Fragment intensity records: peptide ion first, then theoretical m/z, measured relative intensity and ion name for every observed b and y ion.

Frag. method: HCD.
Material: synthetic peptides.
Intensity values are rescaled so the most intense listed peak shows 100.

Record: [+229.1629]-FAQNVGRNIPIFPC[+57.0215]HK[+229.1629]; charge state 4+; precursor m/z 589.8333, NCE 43
257.171 29 y(2)++
337.186 19 y(3)++
376.276 80 y(1)
377.239 10 b(1)
385.713 18 y(4)++
448.276 9 b(2)
459.247 3 y(5)++
501.788 19 b(7)++
513.335 58 y(2)
558.809 100 b(8)++
576.334 9 b(3)
615.351 79 b(9)++
663.878 52 b(10)++
673.365 26 y(3)
690.377 12 b(4)
720.420 35 b(11)++
770.418 31 y(4)
789.446 6 b(5)
793.954 5 b(12)++
846.467 2 b(6)
917.486 3 y(5)
1116.611 1 b(8)
1229.695 2 b(9)

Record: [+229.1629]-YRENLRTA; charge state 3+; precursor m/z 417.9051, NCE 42
191.103 33 y(2)
275.171 27 b(2)++
339.692 23 b(3)++
347.204 38 y(3)
393.234 67 b(1)
396.714 100 b(4)++
430.241 8 y(7)++
453.256 29 b(5)++
460.288 32 y(4)
574.331 36 y(5)
678.377 8 b(3)
703.373 26 y(6)

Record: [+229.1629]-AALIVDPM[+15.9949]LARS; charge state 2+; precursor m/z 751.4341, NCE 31
301.207 8 b(1)
372.244 9 b(2)
485.328 14 b(3)
598.413 12 b(4)
690.360 69 y(6)
697.481 6 b(5)
698.913 4 b(11)++
805.387 1 y(7)
812.508 100 b(6)
904.456 2 y(8)
1017.540 3 y(9)
1130.624 1 y(10)
1201.661 2 y(11)

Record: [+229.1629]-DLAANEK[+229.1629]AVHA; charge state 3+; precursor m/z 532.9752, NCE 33
227.114 98 y(2)
326.182 7 y(3)
345.197 9 b(1)
377.742 2 y(5)++
397.219 3 y(4)
442.264 1 y(6)++
458.281 9 b(2)
499.285 1 y(7)++
529.318 19 b(3)
600.355 17 b(4)
600.853 48 b(7)++
636.372 100 b(8)++
685.906 69 b(9)++
714.398 5 b(5)
843.441 2 b(6)

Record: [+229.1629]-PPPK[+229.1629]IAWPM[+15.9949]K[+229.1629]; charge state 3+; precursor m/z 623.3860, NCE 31
310.686 11 y(3)++
327.223 4 b(1)
376.276 16 y(1)
403.725 4 y(4)++
439.797 11 b(4)++
496.339 27 b(5)++
523.311 2 y(2)
531.857 70 b(6)++
620.364 50 y(3)
624.897 100 b(7)++
673.423 3 b(8)++
674.415 2 y(7)++
722.941 7 y(8)++
746.941 4 b(9)++
771.468 30 y(9)++
806.443 12 y(4)
877.480 7 y(5)
990.564 2 y(6)
1062.708 6 b(6)
1248.787 8 b(7)
1444.875 1 y(8)
1541.928 2 y(9)

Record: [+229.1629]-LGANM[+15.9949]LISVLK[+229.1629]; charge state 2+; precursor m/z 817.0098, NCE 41
343.254 57 b(1)
376.276 100 y(1)
400.276 48 b(2)
471.313 39 b(3)
489.360 69 y(2)
585.356 70 b(4)
588.428 32 y(3)
675.460 79 y(4)
732.391 16 b(5)
788.544 35 y(5)
845.475 12 b(6)
901.628 17 y(6)
958.559 6 b(7)
1045.591 6 b(8)
1144.660 1 b(9)
1257.744 2 b(10)

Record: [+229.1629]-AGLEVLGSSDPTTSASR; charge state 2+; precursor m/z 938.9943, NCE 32
175.119 8 y(1)
262.151 2 y(2)
301.207 9 b(1)
333.188 2 y(3)
358.229 12 b(2)
420.220 3 y(4)
471.313 11 b(3)
521.268 2 y(5)
600.355 36 b(4)
699.424 20 b(5)
719.368 100 y(7)
812.508 10 b(6)
869.529 5 b(7)
921.427 1 y(9)
956.561 3 b(8)
1008.459 1 y(10)
1043.593 2 b(9)
1065.481 6 y(11)
1158.620 23 b(10)
1178.565 6 y(12)
1277.633 4 y(13)
1406.676 3 y(14)
1519.760 1 y(15)
1576.781 3 y(16)
1702.870 2 b(16)

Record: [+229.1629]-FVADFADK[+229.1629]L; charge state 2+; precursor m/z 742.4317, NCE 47
377.239 100 b(1)
476.307 35 b(2)
489.360 39 y(2)
547.344 14 b(3)
604.387 6 y(3)
662.371 49 b(4)
675.424 4 y(4)
809.440 6 b(5)
822.492 5 y(5)
880.477 3 b(6)
937.519 1 y(6)
995.504 6 b(7)
1008.556 2 y(7)
1107.625 1 y(8)

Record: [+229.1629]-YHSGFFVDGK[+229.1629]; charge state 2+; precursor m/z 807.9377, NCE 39
376.276 10 y(1)
393.234 47 b(1)
433.297 100 y(2)
530.292 29 b(2)
548.324 26 y(3)
617.324 15 b(3)
647.393 9 y(4)
674.346 11 b(4)
794.461 22 y(5)
821.414 13 b(5)
941.529 7 y(6)
968.483 13 b(6)
998.551 13 y(7)
1067.551 9 b(7)
1085.583 20 y(8)
1182.578 14 b(8)
1222.642 7 y(9)

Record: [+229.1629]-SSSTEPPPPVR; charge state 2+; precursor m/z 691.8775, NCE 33
175.119 23 y(1)
317.202 9 b(1)
371.240 2 y(3)
404.234 6 b(2)
468.293 5 y(4)
491.266 6 b(3)
565.346 7 y(5)
592.314 13 b(4)
662.398 100 y(6)
721.357 97 b(5)
791.441 2 y(7)
818.409 17 b(6)
892.489 5 y(8)
915.462 3 b(7)
979.521 5 y(9)
1066.553 12 y(10)
1208.636 5 b(10)

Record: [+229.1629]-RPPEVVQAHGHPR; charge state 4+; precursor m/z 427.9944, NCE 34
175.119 64 y(1)
193.639 3 b(1)++
205.119 4 y(3)++
233.630 3 y(4)++
272.172 45 y(2)
302.159 23 y(5)++
337.678 4 y(6)++
355.213 25 b(4)++
386.271 5 b(1)
401.707 2 y(7)++
404.748 24 b(5)++
409.231 17 y(3)
434.249 4 b(10)+++
451.241 3 y(8)++
454.282 43 b(6)++
466.252 75 y(4)
518.311 100 b(7)++
553.830 38 b(8)++
603.311 22 y(5)
622.359 5 b(9)++
650.870 6 b(10)++
674.348 11 y(6)
709.419 5 b(4)
802.407 3 y(7)
808.488 8 b(5)
901.475 2 y(8)
907.556 11 b(6)
1035.615 4 b(7)
1106.652 4 b(8)

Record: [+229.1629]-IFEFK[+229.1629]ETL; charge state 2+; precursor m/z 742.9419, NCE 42
132.102 2 y(1)
233.150 2 y(2)
343.254 100 b(1)
490.323 38 b(2)
562.349 12 b(5)++
619.365 76 b(3)
626.871 18 b(6)++
677.395 4 b(7)++
719.450 23 y(4)
766.434 26 b(4)
866.518 24 y(5)
995.561 15 y(6)
1142.630 29 y(7)